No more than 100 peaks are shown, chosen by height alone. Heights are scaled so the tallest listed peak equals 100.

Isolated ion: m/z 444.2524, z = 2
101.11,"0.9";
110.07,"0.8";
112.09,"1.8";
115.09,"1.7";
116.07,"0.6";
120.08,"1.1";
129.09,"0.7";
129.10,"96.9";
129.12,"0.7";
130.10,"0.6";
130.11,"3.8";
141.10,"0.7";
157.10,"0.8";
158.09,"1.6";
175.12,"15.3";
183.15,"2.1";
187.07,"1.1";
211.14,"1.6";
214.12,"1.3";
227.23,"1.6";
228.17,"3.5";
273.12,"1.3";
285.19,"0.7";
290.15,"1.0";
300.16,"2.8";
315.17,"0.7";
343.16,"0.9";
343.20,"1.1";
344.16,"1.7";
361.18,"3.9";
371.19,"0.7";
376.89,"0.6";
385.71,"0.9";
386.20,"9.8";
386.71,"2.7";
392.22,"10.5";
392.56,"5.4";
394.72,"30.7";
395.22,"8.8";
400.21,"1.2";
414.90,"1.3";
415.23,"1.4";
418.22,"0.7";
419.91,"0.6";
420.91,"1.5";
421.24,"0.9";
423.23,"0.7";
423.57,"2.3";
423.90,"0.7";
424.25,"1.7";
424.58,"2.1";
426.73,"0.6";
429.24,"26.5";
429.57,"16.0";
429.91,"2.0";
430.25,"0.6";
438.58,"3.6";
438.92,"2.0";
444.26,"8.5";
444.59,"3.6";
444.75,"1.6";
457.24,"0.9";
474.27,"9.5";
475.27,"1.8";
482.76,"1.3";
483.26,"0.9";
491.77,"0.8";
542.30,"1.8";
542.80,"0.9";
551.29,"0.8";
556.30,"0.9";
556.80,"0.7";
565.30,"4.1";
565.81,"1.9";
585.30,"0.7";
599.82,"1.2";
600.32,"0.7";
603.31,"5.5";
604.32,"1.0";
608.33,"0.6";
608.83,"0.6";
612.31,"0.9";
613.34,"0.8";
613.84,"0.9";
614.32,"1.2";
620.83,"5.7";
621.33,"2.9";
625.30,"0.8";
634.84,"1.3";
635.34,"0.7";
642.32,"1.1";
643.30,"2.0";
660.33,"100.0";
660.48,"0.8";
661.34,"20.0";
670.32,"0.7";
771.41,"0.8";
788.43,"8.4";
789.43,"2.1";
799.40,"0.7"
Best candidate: VKGELADR
Reliability: confident
Other contenders: none found
Modifications: none
Molecular formula: C37H66N12O13
Monoisotopic mass: 886.4872 Da
Intensity explained: 52%
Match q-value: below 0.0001
Measured neutral mass: 886.490 Da
Ions assigned:
  101.11 immonium K
  112.09 immonium R-NH3
  129.12 immonium R
  158.09 y1-NH3
  175.12 y1
  187.07 int. GE
  211.14 b2-NH3
  228.17 b2
  273.12 y2-NH3
  285.19 b3
  290.15 y2
  300.16 int. GEL
  315.17 int. KGE
  344.16 y3-NH3
  361.18 y3
  371.19 int. GELA
  385.71 y7-H2O(2+)
  386.20 y7-NH3(2+)
  386.71 y7-NH3(2+)+i
  394.72 y7(2+)
  395.22 y7(2+)+i
  444.26 precursor(2+)
  444.75 precursor(2+)+i
  457.24 y4-NH3
  474.27 y4
  475.27 y4+i
  585.30 y5-H2O
  603.31 y5
  604.32 y5+i
  642.32 y6-H2O
  643.30 y6-NH3
  660.33 y6
  661.34 y6+i
  771.41 y7-NH3
  788.43 y7
  789.43 y7+i

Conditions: The sample was taken from Danio rerio. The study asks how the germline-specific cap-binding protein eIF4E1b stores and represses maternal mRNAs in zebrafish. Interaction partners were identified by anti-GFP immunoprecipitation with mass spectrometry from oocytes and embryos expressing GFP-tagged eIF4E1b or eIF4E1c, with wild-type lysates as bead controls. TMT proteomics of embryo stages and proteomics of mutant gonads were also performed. The proteins underwent trypsin digestion. The peptide ions were fragmented by HCD.